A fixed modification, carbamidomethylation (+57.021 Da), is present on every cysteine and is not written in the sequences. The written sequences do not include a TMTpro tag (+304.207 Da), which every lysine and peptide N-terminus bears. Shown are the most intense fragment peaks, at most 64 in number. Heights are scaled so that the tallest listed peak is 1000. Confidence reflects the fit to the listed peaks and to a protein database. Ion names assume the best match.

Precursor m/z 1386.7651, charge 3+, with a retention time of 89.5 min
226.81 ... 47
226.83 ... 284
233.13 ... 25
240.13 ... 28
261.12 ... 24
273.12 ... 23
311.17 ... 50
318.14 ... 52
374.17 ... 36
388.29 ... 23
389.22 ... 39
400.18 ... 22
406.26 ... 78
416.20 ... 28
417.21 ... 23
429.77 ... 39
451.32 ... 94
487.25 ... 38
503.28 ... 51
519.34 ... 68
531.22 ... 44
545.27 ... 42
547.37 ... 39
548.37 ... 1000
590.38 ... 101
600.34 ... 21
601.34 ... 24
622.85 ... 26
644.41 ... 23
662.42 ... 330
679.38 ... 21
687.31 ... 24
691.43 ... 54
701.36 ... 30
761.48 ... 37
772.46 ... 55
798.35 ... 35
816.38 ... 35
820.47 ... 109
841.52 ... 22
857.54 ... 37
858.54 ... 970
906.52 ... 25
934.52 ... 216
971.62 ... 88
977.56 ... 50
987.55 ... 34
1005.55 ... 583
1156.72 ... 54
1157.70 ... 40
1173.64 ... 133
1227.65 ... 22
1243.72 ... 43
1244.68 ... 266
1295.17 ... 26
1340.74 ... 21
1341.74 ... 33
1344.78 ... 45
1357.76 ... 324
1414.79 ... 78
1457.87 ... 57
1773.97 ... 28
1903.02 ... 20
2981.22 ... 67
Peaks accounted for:
* 451.32 = y1
* 548.37 = y2
* 662.42 = y3
* 761.48 = y4
* 858.54 = y5
* 429.77 = y5++
* 971.62 = y6
* 1243.72 = y9
* 1344.78 = y10
* 1457.87 = y11
* 406.26 = b1
* 519.34 = b2
* 590.38 = b3
* 691.43 = b4
* 820.47 = b5
* 934.52 = b6
* 1005.55 = b7
* 1173.64 = b9
* 1244.68 = b10
* 1357.76 = b11
* 1414.79 = b12
* 1773.97 = b15
* 644.41 = y3-H2O
* 987.55 = b7-H2O
* 1227.65 = b10-NH3
* 1340.74 = b11-NH3
* 906.52 = a6
* 977.56 = a7
* 233.13 = int. PY-CO
* 240.13 = int. APA
* 261.12 = int. PY
* 273.12 = int. SGQ
* 311.17 = int. PVN
* 318.14 = int. GPY
* 374.17 = int. TSGQ
* 400.18 = int. QGVD
* 416.20 = int. LGNM
* 417.21 = int. GPYV
* 545.27 = int. PYVQG
* 1341.74 = b11-NH3 13C
Candidate sequences:
- TIATENAPAAIGPYVQGVDLGNMIITSGQIPVNPK | 0.99
Mods: only the fixed ones
Calculated monoisotopic mass: 4157.2692 Da
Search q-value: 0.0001

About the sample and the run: The proteins had been digested by trypsin. The experiment used Orbitrap Fusion Lumos as its mass spectrometer.